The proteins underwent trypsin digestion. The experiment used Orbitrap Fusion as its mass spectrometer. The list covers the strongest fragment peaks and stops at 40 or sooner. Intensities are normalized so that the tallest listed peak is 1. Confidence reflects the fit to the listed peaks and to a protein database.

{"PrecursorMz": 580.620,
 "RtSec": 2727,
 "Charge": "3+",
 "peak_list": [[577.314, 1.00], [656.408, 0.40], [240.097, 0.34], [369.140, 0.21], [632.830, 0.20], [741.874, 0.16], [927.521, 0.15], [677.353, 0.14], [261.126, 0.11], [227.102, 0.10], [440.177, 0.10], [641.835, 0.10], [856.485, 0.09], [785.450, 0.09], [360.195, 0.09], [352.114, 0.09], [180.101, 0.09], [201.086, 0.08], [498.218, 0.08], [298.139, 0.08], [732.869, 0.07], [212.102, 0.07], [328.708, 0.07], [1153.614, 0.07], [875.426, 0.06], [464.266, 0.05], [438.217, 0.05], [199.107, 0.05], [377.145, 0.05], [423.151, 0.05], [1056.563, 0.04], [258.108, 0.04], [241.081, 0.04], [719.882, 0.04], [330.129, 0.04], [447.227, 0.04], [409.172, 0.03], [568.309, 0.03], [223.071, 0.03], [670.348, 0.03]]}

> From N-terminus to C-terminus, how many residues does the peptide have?
Peptide length = 17 residues.

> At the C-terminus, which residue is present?
That is lysine (K).

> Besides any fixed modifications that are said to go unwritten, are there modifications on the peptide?
No reportable modification.

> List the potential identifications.
EQEAEPEAAEPGKGGLK
Posterior probability: 99%

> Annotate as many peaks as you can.
656.408 [y7], 328.708 [y7^2], 785.450 [y8], 856.485 [y9], 927.521 [y10], 464.266 [y10^2], 1056.563 [y11], 1153.614 [y12], 577.314 [y12^2], 641.835 [y13^2], 677.353 [y14^2], 741.874 [y15^2], 258.108 [b2], 568.309 [y12-H2O^2], 632.830 [y13-H2O^2], 732.869 [y15-H2O^2], 240.097 [b2-H2O], 241.081 [b2-NH3], 369.140 [b3-H2O], 440.177 [b4-H2O], 199.107 [internal EP-CO], 201.086 [internal EA], 227.102 [internal EP], 298.139 [internal AEP], 330.129 [internal EAE], 498.218 [internal PEAAE]